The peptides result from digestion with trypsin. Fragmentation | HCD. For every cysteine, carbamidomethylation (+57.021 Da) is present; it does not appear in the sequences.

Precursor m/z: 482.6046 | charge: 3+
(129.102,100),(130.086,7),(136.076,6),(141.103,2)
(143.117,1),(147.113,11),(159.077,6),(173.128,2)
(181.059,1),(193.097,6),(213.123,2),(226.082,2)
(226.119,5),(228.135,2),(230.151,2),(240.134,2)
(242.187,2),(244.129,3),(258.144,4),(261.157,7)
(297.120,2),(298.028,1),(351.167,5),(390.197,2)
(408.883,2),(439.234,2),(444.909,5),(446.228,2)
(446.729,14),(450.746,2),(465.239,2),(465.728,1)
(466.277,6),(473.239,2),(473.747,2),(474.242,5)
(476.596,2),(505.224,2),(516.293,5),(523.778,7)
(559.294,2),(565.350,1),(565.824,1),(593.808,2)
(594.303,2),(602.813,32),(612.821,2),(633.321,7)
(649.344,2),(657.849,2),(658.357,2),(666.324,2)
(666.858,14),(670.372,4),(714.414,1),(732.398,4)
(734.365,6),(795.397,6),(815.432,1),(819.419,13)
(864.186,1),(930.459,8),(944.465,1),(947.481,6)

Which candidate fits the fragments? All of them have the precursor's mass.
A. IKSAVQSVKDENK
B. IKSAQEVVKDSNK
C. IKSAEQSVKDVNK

Answer A: IKSAVQSVKDENK.

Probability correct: 99%
Assigned peaks: y1-H2O 129.102 | y1-NH3 130.086 | y1 147.113 | internal SAV-H2O 240.134 | b2 242.187 | y2-NH3 244.129 | internal SAV 258.144 | y2 261.157 | y3 390.197 | y12^3 444.909 | y8-H2O^2 465.239 | y8-NH3^2 465.728 | y8^2 474.242 | precursor-H2O^3 476.596 | y4 505.224 | y9^2 523.778 | y10^2 559.294 | y11-H2O^2 593.808 | y11-NH3^2 594.303 | y11^2 602.813 | y5 633.321 | y12-H2O^2 657.849 | y12-NH3^2 658.357 | y12^2 666.858 | b7 714.414 | y6 732.398 | y7 819.419 | y8-NH3 930.459 | y8 947.481